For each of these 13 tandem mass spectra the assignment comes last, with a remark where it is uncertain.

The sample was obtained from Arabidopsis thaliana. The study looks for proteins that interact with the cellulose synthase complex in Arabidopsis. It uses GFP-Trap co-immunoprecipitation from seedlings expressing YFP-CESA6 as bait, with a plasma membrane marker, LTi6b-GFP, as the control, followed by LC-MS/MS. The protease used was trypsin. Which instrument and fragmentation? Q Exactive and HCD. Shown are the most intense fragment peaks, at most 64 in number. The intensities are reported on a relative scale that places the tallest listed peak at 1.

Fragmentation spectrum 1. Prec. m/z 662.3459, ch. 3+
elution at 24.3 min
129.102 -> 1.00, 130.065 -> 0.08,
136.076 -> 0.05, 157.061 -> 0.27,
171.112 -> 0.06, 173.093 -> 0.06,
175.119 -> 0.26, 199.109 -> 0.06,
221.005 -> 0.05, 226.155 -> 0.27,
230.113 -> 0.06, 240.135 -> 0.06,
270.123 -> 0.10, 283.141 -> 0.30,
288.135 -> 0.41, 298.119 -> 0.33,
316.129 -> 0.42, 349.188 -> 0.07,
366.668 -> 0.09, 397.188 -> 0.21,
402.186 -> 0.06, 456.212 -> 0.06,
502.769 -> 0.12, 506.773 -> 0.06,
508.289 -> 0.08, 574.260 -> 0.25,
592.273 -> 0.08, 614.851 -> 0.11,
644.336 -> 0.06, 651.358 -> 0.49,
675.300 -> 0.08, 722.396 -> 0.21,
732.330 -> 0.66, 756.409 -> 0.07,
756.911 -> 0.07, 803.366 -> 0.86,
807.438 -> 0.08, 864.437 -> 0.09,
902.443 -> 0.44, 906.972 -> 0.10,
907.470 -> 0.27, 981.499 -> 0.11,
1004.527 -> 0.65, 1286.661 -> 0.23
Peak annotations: {"173.09": "y2", "230.11": "y3", "240.14": "b2-H2O", "283.14": "y4-H2O", "456.21": "b4-H2O", "502.77": "y11++", "508.29": "int(PKPGQ)", "651.36": "y7", "722.40": "y8", "756.41": "y16++", "756.91": "y16++ isotope", "864.44": "y18++", "906.97": "b18++", "907.47": "y10", "981.50": "b9", "1004.53": "y11", "1286.66": "y14"}
ID: KEDTPKPGQPGQAPRPAGPG [0.90]
Share of listed intensity explained: 32%

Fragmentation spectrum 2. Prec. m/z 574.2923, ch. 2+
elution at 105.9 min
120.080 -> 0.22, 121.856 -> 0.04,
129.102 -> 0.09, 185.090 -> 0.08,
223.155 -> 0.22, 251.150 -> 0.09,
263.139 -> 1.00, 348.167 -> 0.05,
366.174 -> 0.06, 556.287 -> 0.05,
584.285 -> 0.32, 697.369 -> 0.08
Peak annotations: {"120.08": "F immonium", "185.09": "int(SP)", "223.16": "a2", "251.15": "b2", "263.14": "y2", "348.17": "b3-H2O", "366.17": "b3", "556.29": "a5", "584.29": "b5", "697.37": "b6"}
ID: HIDFALTSPF [0.99]
Share of listed intensity explained: 94%

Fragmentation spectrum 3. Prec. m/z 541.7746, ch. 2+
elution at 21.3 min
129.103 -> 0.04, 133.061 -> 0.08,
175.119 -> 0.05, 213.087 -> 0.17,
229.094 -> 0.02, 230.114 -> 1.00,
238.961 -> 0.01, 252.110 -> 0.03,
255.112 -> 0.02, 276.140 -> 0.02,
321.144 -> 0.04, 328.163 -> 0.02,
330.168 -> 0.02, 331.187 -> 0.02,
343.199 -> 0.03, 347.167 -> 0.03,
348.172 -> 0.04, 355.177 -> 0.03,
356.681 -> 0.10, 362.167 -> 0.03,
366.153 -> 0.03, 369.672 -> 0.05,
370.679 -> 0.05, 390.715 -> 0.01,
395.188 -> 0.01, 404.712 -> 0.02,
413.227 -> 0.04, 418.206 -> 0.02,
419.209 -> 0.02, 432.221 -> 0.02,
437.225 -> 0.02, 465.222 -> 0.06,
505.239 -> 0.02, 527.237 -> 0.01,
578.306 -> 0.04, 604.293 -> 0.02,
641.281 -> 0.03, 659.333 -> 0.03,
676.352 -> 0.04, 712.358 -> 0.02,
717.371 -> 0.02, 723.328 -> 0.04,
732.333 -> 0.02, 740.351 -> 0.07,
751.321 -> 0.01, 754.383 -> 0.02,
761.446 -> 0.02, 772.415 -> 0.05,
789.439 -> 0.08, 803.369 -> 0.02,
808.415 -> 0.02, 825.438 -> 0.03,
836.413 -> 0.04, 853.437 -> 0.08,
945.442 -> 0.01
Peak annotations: {"133.06": "y1", "213.09": "y2-NH3", "229.09": "int(NN)", "230.11": "y2", "252.11": "int(HN)", "276.14": "b2", "321.14": "b5++", "328.16": "int(NNV)", "343.20": "y3", "362.17": "b6-NH3++", "366.15": "int(HNN)", "370.68": "b6++", "395.19": "b3-H2O", "465.22": "int(HNNV)", "527.24": "b4", "641.28": "b5", "676.35": "b6-CH4SO", "712.36": "a6", "723.33": "b6-NH3", "740.35": "b6", "789.44": "b7-CH4SO", "825.44": "a7", "836.41": "b7-NH3", "853.44": "b7"}
ID: M[Oxidation]KHNNVIPN [0.99]
Share of listed intensity explained: 70%

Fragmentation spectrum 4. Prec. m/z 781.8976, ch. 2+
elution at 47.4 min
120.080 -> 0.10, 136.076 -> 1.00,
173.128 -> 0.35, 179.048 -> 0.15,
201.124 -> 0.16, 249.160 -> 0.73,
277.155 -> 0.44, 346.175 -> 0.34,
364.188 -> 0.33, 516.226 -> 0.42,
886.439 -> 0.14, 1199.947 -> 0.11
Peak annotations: {"136.08": "Y immonium", "173.13": "int(SL-CO)", "179.05": "y1", "201.12": "int(SL)", "249.16": "a2", "277.16": "b2", "346.18": "b3-H2O", "364.19": "b3", "516.23": "y4", "886.44": "y8"}
ID: LYSLEAGSIIHSLC[Carbamidomethyl] [0.90]
Share of listed intensity explained: 95%

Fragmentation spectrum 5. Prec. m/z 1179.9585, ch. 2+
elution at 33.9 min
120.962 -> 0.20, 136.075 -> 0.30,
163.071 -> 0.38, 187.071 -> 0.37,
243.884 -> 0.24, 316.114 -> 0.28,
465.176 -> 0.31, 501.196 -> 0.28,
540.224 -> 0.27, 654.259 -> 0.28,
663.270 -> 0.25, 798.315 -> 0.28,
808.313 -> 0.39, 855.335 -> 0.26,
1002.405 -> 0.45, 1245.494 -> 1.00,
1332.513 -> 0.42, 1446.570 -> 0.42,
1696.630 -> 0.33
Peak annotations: {"136.08": "Y immonium", "163.07": "y2", "187.07": "int(GE)", "316.11": "int(GEE)", "540.22": "b7", "654.26": "b9", "663.27": "y8", "798.32": "b11", "808.31": "y9-H2O", "855.34": "b12", "1002.41": "b13", "1245.49": "b16", "1332.51": "b17", "1446.57": "b19"}
ID: GGSGGSHGGGSGFGGESGGSYGGGEEASG [0.90]
Share of listed intensity explained: 80%

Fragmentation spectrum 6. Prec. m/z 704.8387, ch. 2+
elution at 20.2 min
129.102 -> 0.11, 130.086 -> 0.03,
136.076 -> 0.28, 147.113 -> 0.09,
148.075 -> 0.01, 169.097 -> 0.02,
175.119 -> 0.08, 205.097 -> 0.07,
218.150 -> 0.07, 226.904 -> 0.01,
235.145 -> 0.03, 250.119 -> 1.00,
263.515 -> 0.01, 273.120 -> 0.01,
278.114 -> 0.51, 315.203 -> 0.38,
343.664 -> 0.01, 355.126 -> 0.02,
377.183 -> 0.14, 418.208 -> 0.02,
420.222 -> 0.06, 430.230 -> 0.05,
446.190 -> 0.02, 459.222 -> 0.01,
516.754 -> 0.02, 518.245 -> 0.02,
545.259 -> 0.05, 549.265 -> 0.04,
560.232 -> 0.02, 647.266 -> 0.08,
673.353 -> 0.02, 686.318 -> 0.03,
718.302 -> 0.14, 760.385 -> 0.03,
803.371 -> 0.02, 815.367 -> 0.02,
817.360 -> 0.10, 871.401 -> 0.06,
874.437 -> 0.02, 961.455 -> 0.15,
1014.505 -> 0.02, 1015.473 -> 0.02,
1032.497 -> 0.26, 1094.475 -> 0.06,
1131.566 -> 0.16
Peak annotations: {"129.10": "y1-H2O", "130.09": "y1-NH3", "136.08": "Y immonium", "147.11": "y1", "169.10": "int(PA)", "218.15": "y2", "250.12": "a2", "273.12": "int(ASN)", "278.11": "b2", "315.20": "y3", "377.18": "b3", "430.23": "y4", "446.19": "int(SKDD)", "516.75": "y10++", "545.26": "y5", "673.35": "y6", "760.39": "y7", "961.46": "y9", "1015.47": "y10-NH3", "1032.50": "y10", "1094.48": "b10", "1131.57": "y11"}
ID: [Carbamidomethyl]-GYVASNSKDDPAK [0.70] / something else [0.30]

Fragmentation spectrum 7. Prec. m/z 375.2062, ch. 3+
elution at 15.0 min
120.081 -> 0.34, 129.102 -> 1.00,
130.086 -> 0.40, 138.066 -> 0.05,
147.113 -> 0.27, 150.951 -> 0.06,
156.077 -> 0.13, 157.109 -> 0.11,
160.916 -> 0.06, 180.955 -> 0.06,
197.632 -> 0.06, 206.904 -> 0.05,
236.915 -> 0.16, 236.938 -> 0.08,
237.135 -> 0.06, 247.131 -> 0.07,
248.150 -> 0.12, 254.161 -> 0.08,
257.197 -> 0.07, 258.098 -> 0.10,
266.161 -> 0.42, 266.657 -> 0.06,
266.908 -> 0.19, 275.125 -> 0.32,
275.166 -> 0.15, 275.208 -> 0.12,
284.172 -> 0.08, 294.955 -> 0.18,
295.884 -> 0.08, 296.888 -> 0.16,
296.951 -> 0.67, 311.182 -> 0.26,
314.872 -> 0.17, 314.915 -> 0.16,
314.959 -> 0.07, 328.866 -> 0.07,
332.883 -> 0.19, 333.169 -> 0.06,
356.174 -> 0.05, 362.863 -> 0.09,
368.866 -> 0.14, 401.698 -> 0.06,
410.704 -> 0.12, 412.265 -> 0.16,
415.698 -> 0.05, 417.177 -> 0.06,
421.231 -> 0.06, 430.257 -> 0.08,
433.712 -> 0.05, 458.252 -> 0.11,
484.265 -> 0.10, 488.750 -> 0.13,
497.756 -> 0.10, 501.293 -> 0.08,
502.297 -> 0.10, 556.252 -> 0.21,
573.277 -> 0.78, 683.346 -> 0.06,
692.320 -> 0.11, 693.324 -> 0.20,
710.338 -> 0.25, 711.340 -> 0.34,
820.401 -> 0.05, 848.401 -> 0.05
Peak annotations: {"120.08": "F immonium", "129.10": "y1-H2O", "130.09": "y1-NH3", "147.11": "y1", "237.14": "b2-NH3", "254.16": "b2", "257.20": "y2-H2O", "266.66": "y4-NH3++", "275.17": "y4++", "275.21": "y2", "311.18": "b3", "368.87": "prec-NH3+++", "412.27": "y3", "417.18": "int(PGFD)", "430.26": "a4", "458.25": "b4", "556.25": "b5-NH3", "573.28": "b5", "692.32": "b6-H2O", "693.32": "b6-H2O isotope", "710.34": "b6", "711.34": "b6 isotope"}
ID: RPGFDHHKK at M+2 [0.99]
Share of listed intensity explained: 51%

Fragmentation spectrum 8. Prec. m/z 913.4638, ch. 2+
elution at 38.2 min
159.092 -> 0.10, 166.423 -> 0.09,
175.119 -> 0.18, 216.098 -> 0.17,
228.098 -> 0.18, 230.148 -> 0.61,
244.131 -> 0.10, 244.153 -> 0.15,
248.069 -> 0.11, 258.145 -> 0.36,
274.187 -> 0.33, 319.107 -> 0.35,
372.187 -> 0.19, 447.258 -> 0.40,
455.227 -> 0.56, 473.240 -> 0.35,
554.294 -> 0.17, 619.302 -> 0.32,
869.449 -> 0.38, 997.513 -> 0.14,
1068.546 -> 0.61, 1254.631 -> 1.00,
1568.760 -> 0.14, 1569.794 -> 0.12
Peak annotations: {"159.09": "W immonium", "175.12": "y1", "216.10": "int(NT)", "230.15": "a2", "258.15": "b2", "274.19": "y2", "372.19": "b3", "455.23": "b4-H2O", "473.24": "b4", "554.29": "b5-H2O", "619.30": "y5", "869.45": "y7", "997.51": "y8", "1068.55": "y9", "1254.63": "y10", "1568.76": "y13"}
ID: [Carbamidomethyl]-SLNTVWAQHLSEEVR [0.65] / something else [0.35]

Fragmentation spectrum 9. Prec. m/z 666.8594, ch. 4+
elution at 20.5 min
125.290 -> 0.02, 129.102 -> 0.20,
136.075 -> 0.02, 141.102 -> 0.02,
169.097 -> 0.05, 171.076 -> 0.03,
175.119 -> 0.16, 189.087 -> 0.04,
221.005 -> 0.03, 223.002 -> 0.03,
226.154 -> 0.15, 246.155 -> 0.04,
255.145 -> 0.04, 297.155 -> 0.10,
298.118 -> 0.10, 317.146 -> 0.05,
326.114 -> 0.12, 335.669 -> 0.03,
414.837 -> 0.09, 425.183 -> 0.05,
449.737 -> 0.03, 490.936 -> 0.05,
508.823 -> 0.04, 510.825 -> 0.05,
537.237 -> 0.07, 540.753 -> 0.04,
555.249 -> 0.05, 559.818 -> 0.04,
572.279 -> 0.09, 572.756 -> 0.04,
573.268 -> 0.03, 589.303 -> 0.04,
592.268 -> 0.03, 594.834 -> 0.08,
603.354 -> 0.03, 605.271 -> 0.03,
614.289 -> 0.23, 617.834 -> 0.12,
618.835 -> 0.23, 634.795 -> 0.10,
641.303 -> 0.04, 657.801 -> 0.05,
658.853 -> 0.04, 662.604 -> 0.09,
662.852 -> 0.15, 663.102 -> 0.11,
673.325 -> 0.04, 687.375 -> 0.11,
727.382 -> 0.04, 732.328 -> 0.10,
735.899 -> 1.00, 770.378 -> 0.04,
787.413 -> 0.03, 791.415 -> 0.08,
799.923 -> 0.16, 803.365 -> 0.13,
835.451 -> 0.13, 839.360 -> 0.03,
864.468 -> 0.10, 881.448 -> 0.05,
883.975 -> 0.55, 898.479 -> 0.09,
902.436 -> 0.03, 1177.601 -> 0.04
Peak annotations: {"141.10": "int(PA-CO)", "169.10": "int(PA)", "175.12": "y1", "226.15": "int(PK)", "255.15": "y2-NH3", "297.16": "int(PAQ)", "449.74": "b7++", "490.94": "y16+++", "555.25": "b4-NH3", "572.28": "b4", "589.30": "b10-NH3++", "594.83": "y13++", "662.60": "prec-NH3++++", "662.85": "prec-NH3++++ isotope", "663.10": "prec-NH3++++ 2nd isotope", "673.33": "b5", "687.38": "y15++", "727.38": "y16-NH3++", "735.90": "y16++", "770.38": "b6", "791.42": "y17-NH3++", "799.92": "y17++", "835.45": "y18++", "864.47": "y10", "881.45": "b7-NH3", "883.98": "y19++", "898.48": "b7", "1177.60": "b10-NH3"}
ID: [Carbamyl]-RKEDTPKPAQPGQAPRPAGGAPAAPR [0.35] / something else [0.65]

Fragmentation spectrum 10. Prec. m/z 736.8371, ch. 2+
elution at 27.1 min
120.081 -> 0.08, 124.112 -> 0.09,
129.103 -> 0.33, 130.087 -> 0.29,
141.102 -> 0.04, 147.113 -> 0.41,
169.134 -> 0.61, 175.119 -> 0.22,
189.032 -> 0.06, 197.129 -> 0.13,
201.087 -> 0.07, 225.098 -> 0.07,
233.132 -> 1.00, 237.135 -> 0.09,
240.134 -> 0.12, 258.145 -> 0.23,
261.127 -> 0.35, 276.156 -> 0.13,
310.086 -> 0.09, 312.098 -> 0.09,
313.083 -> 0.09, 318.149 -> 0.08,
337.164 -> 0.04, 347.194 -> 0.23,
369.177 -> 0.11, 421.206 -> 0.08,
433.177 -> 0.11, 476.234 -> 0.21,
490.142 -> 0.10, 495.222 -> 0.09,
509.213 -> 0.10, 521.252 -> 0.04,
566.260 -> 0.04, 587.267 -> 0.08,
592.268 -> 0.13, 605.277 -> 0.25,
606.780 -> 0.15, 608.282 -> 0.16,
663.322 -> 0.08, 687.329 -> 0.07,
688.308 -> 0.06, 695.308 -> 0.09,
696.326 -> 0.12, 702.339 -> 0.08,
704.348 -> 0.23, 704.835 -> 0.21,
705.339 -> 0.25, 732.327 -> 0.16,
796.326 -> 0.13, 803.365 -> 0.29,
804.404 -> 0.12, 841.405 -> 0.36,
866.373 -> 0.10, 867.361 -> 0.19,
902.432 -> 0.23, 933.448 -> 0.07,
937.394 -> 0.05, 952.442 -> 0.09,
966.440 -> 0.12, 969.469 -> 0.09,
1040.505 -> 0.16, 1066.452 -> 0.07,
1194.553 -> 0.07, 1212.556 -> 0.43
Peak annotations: {"129.10": "y1-H2O", "130.09": "y1-NH3", "147.11": "y1", "197.13": "b2-CH4SO", "201.09": "int(EA)", "233.13": "a2", "237.14": "int(HV)", "258.15": "y2-H2O", "261.13": "b2", "276.16": "y2", "318.15": "b3", "337.16": "int(AQH)", "347.19": "y3", "369.18": "b4-CH4SO", "421.21": "y7++", "433.18": "b4", "476.23": "y4", "495.22": "int(HVEE)", "587.27": "y5-H2O", "605.28": "y5", "606.78": "y11++", "663.32": "y12++", "687.33": "y6-NH3", "704.35": "y6", "804.40": "b8-CH4SO", "841.41": "y7", "933.45": "b9-CH4SO", "952.44": "y8-NH3", "969.47": "y8", "1040.51": "y9", "1194.55": "y11-H2O", "1212.56": "y11"}
ID: M[Oxidation]LGDAQHVEEAEK [0.99]
Share of listed intensity explained: 59%

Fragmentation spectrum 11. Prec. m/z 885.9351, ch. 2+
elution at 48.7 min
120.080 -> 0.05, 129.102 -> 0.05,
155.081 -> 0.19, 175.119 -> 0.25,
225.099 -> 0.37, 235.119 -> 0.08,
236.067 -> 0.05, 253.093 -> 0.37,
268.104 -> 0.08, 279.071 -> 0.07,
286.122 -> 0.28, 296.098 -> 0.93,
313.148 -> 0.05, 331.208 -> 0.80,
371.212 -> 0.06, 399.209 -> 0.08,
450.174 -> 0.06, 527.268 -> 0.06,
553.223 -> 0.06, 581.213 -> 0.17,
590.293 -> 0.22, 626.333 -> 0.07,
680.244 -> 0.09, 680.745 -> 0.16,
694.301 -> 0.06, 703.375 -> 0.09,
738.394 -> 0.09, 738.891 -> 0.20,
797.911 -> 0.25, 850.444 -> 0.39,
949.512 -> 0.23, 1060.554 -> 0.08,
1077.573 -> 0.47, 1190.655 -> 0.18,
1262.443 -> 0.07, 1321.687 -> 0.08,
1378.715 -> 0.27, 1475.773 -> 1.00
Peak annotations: {"120.08": "F immonium", "155.08": "int(PG)", "175.12": "y1", "235.12": "int(HP)", "268.10": "a2", "286.12": "int(PGM)", "296.10": "b2", "331.21": "y3", "399.21": "int(PGMI)", "450.17": "b4", "527.27": "int(PGMIQ)", "553.22": "a5", "581.21": "b5", "590.29": "y6", "626.33": "int(PGMIQV)", "694.30": "b6", "703.38": "y7", "738.39": "y14++", "797.91": "y15-H2O++", "850.44": "y8", "949.51": "y9", "1060.55": "y10-NH3", "1077.57": "y10", "1190.66": "y11", "1321.69": "y12", "1378.72": "y13", "1475.77": "y14"}
ID: [Carbamyl]-DHPGMIQVFLGSDGVR [0.85] / something else [0.15]
Share of listed intensity explained: 81%

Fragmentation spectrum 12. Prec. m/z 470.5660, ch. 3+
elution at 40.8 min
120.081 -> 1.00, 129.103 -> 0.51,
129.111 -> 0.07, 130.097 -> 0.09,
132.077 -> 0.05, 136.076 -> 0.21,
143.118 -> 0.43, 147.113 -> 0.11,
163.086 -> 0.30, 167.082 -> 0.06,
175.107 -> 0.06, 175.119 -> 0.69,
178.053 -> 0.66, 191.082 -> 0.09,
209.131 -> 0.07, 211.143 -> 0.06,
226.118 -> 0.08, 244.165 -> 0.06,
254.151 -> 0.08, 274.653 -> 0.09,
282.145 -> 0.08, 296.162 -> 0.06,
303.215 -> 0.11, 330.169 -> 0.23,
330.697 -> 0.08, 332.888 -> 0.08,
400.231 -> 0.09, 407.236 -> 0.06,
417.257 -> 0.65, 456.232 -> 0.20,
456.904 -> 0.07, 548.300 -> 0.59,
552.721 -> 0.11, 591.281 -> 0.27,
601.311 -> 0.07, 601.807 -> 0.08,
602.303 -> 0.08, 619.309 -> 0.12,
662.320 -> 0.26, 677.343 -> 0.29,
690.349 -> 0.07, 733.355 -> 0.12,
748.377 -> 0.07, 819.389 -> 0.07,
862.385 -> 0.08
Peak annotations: {"120.08": "F immonium", "175.12": "y1", "209.13": "y3++", "274.65": "y4++", "303.22": "y2", "330.17": "y5-H2O++", "400.23": "y3-NH3", "417.26": "y3", "548.30": "y4", "591.28": "b4", "662.32": "b5", "677.34": "y5", "733.36": "b6", "748.38": "y6"}
ID: [Carbamidomethyl]-FEKEAAEMNKR [0.65] / something else [0.35]

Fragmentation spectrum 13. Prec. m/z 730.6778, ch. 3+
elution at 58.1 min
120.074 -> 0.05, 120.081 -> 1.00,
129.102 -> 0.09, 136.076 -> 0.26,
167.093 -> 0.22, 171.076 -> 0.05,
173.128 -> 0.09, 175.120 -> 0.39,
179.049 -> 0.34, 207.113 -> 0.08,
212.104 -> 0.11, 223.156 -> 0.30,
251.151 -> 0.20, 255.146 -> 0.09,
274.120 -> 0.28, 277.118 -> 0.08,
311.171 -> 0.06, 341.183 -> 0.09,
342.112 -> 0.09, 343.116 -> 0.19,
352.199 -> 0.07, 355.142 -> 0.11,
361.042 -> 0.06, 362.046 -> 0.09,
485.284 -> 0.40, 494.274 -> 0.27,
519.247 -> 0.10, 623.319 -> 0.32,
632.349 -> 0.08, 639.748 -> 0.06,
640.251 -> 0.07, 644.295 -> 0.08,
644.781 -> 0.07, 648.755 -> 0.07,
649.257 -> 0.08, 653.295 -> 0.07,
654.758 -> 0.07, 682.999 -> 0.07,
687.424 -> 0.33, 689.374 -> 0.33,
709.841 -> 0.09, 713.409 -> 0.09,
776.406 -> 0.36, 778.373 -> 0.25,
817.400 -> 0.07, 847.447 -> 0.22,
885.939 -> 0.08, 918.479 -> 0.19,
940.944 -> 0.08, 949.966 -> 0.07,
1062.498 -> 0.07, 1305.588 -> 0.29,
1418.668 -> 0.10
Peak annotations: {"120.08": "F immonium", "175.12": "y1", "274.12": "b3-H2O", "352.20": "int(TIH)", "494.27": "y4", "623.32": "y5", "644.30": "y11-H2O++", "644.78": "y11-NH3++", "653.30": "y11++", "709.84": "y12++", "778.37": "y13++", "817.40": "y6", "940.94": "y16-H2O++", "949.97": "y16++", "1062.50": "y9", "1305.59": "y11", "1418.67": "y12"}
ID: GSFETIHIQDSTGH[Carbamidomethyl]EFATR [0.70] / something else [0.30]